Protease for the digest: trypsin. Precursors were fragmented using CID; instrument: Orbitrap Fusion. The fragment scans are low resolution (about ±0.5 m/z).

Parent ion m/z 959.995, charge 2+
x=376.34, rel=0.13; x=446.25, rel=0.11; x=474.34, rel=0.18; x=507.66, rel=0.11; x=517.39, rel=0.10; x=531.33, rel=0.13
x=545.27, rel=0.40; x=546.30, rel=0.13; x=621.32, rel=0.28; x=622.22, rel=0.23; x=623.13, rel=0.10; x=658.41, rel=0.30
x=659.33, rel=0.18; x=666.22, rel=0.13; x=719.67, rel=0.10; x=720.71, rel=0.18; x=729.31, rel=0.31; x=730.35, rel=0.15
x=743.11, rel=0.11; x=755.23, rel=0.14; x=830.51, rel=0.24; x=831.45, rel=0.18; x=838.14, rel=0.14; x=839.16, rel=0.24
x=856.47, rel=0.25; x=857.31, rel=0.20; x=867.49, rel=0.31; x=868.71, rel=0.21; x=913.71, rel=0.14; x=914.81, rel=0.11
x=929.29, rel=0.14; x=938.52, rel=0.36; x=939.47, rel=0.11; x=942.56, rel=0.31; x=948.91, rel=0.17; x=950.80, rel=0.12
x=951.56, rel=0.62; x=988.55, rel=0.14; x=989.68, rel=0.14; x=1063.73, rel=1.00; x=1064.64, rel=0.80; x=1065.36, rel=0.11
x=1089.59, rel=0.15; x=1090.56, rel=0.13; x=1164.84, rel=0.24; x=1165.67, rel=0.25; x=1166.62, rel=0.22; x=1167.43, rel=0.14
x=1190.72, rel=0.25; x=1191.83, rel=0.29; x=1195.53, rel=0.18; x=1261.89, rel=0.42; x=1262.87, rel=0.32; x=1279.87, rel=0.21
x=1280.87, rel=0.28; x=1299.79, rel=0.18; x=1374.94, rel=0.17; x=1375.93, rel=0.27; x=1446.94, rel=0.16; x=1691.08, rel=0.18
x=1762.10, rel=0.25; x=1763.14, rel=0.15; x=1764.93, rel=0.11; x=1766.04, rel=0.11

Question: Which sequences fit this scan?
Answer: YSEFLDTPVFVNMK[TMT6plex]
Chance of being right: 99%
Not ruled out: n/a

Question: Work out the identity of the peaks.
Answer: 376.34 (y1), 621.32 (y3), 720.71 (y4), 755.23 (b6), 856.47 (b7), 867.49 (y5), 1063.73 (y7), 1064.64 (y7 isotope), 1164.84 (y8), 1279.87 (y9), 1374.94 (y10-H2O), 1375.93 (y10-NH3)